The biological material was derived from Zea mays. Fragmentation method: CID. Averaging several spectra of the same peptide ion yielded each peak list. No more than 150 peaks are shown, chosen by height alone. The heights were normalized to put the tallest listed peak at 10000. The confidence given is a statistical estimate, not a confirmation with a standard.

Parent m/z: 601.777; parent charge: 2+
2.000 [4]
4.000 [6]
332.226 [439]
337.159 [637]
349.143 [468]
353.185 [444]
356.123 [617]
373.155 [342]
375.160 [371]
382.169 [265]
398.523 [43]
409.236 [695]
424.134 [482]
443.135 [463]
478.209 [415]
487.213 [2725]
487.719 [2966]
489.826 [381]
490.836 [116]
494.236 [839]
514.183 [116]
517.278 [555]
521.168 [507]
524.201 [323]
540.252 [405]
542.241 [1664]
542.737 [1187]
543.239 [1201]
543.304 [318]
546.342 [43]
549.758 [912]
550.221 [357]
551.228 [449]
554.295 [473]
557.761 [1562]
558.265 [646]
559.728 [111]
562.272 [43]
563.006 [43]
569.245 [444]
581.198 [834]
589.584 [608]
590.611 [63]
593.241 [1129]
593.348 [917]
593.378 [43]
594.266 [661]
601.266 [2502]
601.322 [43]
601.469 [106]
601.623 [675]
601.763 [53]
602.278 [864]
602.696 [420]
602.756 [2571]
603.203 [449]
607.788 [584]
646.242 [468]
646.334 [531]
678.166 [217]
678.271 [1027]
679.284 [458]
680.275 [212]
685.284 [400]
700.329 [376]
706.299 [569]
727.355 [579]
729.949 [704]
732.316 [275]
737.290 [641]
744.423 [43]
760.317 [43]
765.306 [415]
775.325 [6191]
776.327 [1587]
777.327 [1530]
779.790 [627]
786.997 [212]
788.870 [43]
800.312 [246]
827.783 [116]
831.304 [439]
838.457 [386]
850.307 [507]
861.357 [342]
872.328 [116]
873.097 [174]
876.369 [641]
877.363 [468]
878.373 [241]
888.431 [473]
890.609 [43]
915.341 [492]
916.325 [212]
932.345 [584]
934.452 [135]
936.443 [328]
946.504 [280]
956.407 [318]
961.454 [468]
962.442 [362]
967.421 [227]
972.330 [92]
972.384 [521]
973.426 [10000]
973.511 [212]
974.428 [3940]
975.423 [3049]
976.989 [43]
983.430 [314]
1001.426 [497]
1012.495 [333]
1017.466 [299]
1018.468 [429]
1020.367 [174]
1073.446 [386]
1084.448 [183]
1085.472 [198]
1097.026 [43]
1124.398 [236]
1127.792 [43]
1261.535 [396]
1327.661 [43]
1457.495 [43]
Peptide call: TQPTPQDEMR
Est. probability: 0.99
Modified residues: none; Elemental formula: C48H79N15O19S; Monoisotopic mass: 1201.5397 Da; Intensity explained: 50%; Cleavages seen: 5 of 9; Protein match: Phosphoenolpyruvate carboxylase 2 (PEP4, P51059); Order not fixed by the main ion series: T1-Q2, D7-R10
Annotated peaks:
- 478.209: y8-18^2
- 487.213: y8^2
- 487.719: y8^2 iso1
- 542.241: y9-18^2
- 542.737: y9-18^2 iso1
- 543.239: y9-18^2 iso2
- 550.221: y4
- 593.241: p-17^2
- 601.763: p^2
- 678.271: y5
- 679.284: y5 iso1
- 775.325: y6
- 776.327: y6 iso1
- 777.327: y6 iso2
- 876.369: y7
- 877.363: y7 iso1
- 878.373: y7 iso2
- 956.407: y8-17
- 973.426: y8
- 974.428: y8 iso1
- 975.423: y8 iso2
- 1084.448: y9-17